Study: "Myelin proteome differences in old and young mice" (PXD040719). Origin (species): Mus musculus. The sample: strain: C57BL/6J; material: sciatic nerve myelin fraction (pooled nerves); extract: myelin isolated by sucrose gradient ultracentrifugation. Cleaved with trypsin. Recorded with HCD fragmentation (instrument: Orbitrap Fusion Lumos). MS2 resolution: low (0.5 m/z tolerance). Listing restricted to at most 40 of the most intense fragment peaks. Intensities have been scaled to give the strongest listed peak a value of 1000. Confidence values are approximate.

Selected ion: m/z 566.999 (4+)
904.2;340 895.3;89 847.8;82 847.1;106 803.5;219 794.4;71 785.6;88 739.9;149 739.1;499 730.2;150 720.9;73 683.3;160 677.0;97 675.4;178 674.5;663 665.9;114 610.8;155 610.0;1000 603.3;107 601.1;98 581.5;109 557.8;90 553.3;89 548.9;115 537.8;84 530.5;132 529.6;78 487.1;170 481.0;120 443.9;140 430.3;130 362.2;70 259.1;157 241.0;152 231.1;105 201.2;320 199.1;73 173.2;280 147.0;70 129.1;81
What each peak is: {"147.0": "y1", "362.2": "y3", "537.8": "y9^2", "581.5": "y10^2", "610.0": "y11^2", "674.5": "y12^2", "739.1": "y13^2", "847.1": "y15^2", "904.2": "y17^2", "603.3": "y17^3", "201.2": "b2", "129.1": "y1-H2O", "794.4": "y14-H2O^2", "173.2": "a2", "803.5": "y7 or y14^2"}
Plausible peptides: {"AEEEGGSEEEGSDRSPQESKK": "confident, 99%"}
Calculated mass: 2263.9677 Da
Cleavages seen: 10 of 20
From protein: Neurofilament medium polypeptide (Nefm, P08553)
Location: 709-729
Taxon: Mus musculus